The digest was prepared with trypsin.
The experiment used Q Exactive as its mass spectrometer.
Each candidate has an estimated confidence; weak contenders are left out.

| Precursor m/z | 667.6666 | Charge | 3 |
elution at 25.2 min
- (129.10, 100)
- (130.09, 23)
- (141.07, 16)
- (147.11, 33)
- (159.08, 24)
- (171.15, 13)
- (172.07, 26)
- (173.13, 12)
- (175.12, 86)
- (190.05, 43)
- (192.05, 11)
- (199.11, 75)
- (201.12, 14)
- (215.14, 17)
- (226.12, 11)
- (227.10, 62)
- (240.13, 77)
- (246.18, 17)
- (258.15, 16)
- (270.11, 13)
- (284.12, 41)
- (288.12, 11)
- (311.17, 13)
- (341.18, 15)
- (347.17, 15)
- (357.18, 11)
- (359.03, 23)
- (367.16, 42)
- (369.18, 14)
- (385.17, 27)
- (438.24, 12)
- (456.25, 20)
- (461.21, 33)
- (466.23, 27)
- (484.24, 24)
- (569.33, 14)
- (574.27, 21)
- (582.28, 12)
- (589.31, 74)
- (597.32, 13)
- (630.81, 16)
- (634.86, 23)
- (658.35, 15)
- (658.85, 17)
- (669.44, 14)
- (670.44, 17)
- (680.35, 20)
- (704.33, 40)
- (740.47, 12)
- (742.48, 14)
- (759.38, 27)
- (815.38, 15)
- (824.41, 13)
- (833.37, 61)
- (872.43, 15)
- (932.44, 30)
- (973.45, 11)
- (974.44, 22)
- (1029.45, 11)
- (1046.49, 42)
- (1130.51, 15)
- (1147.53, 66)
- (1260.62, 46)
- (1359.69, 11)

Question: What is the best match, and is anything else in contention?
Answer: ASVPEGTVLTNVEDKNGDR
Posterior probability: 99%

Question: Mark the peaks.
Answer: [(141.07, "b2-H2O"), (159.08, "b2"), (172.07, "int(NG)"), (173.13, "int(TV-CO)"), (175.12, "y1"), (199.11, "int(PE-CO)"), (201.12, "int(TV)"), (215.14, "int(LT)"), (227.10, "int(PE)"), (240.13, "b3-H2O"), (258.15, "b3"), (270.11, "int(EGT-H2O)"), (284.12, "int(PEG)"), (288.12, "int(EGT)"), (347.17, "y3"), (385.17, "int(PEGT)"), (456.25, "a5"), (461.21, "y4"), (466.23, "b5-H2O"), (484.24, "b5"), (574.27, "y10++"), (589.31, "y5"), (597.32, "int(PEGTVL)"), (630.81, "y11++"), (680.35, "y12++"), (704.33, "y6"), (759.38, "y14++"), (833.37, "y7"), (872.43, "y16++"), (932.44, "y8"), (1029.45, "y9-NH3"), (1046.49, "y9"), (1130.51, "y10-NH3"), (1147.53, "y10"), (1260.62, "y11"), (1359.69, "y12")]

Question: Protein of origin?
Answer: 60S ribosomal protein (AA0117_g4521, A0A177DHW8, Alternaria alternata), residues 105 to 123.

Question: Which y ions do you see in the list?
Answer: y1, y3, y4, y5, y6, y7, y8, y9, y10, y11, y12, y14 and y16.

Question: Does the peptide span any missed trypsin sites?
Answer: Missed cleavages: 1; C-terminal to K15.